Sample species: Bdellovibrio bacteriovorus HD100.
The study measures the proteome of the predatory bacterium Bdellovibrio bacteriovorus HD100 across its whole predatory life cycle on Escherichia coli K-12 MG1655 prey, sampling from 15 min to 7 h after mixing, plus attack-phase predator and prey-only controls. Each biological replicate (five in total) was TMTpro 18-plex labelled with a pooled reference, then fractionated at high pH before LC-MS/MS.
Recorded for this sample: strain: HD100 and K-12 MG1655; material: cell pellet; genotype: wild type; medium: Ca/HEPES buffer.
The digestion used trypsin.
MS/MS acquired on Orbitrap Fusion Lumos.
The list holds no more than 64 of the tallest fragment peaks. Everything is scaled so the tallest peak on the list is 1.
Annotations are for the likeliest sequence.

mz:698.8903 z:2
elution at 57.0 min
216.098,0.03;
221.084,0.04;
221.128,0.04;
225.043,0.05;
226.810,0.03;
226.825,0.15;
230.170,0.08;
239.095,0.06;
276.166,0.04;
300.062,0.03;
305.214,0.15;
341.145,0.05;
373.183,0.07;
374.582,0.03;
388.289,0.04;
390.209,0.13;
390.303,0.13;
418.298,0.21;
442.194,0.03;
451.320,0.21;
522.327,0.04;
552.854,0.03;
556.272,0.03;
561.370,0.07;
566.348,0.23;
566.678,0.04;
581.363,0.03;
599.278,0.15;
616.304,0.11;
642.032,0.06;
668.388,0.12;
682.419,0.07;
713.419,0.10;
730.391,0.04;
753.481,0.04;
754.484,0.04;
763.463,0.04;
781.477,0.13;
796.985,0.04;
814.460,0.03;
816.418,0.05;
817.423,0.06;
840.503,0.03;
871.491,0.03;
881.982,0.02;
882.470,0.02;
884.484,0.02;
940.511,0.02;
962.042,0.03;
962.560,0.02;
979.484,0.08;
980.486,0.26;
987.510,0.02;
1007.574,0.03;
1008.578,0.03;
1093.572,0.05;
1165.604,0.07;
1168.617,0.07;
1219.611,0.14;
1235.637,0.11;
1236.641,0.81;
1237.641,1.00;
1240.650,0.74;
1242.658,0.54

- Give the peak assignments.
  418.298 = b1+ | 599.278 = y5-NH3+ | 305.214 = tag ion | 390.209 = y3+ | 390.303 = a1+ | 781.477 = b4+ | 668.388 = b3+ | 616.304 = y5+ | 979.484 = y8+ | 373.183 = y3-NH3+ | 816.418 = y7+ | 276.166 = y2+ | 753.481 = a4+ | 763.463 = b4-H2O+ | 581.363 = b2+ | 1007.574 = b6+

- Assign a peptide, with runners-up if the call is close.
  [TMTpro]-IYSLPENTR
Assignment confidence: 99%
Could also be: -

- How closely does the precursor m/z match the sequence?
  The expected m/z is 698.8914, making the error -1.6 ppm.